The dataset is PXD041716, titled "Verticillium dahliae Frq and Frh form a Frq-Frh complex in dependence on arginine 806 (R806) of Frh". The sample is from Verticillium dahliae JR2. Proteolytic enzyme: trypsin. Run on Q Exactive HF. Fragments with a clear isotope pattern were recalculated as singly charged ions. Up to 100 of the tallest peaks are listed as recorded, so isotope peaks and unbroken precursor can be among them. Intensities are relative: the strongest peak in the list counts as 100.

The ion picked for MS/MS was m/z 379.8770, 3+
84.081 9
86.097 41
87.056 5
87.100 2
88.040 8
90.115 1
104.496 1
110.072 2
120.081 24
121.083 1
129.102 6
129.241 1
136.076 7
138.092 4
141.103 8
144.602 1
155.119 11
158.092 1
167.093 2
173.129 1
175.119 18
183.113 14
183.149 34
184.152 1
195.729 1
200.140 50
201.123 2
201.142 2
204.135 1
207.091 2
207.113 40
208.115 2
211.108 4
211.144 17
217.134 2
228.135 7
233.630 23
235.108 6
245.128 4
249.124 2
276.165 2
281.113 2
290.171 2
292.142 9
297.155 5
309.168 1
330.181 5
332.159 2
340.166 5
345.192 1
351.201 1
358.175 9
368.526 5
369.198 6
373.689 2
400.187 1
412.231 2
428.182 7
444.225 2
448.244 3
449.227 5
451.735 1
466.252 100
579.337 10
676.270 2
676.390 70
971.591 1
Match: NLSFPLPH[Carbamidomethyl]R - 90%
Mods: carbamidomethylation on H8
Chemical formula: C52H80N16O13
Mass error: +0.1 ppm
Explained intensity: 83%
Precursor neutral mass: 1136.609 Da
Ions assigned: 86.10 Imm-L/I, 87.06 a1+, 87.10 Imm-L/I 13C, 110.07 Imm-H, 120.08 Imm-F, 121.08 Imm-F 13C, 158.09 y1-NH3+, 173.13 int. LS-CO, 175.12 y1+, 183.11 int. LS-H2O, 183.15 int. PL-CO, 184.15 int. PL-CO 13C, 200.14 a2+, 201.12 int. LS, 201.14 a2+ 13C, 207.11 int. SF-CO, 208.12 int. SF-CO 13C, 211.11 b2-NH3+, 211.14 int. PL, 217.13 int. FP-CO, 228.14 b2+, 233.63 y3++, 235.11 int. SF, 245.13 int. FP, 290.17 y4++, 292.14 int. PH[Carbamidomethyl], 297.16 b3-H2O+, 330.18 y5-NH3++, 332.16 int. SFP, 369.20 y2+, 412.23 y6++, 444.23 b4-H2O+, 448.24 y3-H2O+, 449.23 y3-NH3+, 466.25 y3+, 579.34 y4+, 676.39 y5+